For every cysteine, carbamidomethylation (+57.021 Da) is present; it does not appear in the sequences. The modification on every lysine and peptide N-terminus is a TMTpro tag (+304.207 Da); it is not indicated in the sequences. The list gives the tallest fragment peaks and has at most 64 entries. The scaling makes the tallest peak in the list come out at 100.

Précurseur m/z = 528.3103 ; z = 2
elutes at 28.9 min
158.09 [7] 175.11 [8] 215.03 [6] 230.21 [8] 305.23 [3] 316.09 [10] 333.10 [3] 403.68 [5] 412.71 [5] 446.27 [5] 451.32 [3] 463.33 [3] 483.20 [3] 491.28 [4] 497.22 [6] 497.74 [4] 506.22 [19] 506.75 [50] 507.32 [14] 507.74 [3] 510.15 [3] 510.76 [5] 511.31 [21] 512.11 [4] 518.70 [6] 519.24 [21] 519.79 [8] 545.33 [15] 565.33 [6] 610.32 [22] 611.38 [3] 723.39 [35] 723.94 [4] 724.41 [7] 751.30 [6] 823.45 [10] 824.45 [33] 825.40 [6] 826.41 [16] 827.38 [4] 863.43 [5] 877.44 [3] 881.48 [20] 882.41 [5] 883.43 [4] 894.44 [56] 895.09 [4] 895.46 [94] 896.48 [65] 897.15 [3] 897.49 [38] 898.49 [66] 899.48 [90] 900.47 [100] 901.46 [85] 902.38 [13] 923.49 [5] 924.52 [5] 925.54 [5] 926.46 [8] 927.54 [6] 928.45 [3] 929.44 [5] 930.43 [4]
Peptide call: SAFLTGR (strong, 90%)
Mods: only the fixed ones
Precursor mass error: -3.3 ppm
Intensity explained: 17%
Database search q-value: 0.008
Fragment annotation:
y1 175.11
y3 333.10
y4 446.27
b2 463.33
b3 610.32
b4 723.39
b5 824.45
b6 881.48
y1-NH3 158.09
y3-NH3 316.09
b6-H2O 863.43
p-H2O(2+) 519.24
b3 13C 611.38
b5 13C 825.40
b6 13C 882.41

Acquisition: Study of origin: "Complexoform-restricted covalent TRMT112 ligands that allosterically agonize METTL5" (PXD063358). The biological material was derived from Homo sapiens. Peptides were produced with trypsin as the protease. Tandem mass spectra were obtained by CID. Expect fragment mass errors of up to 0.5 m/z.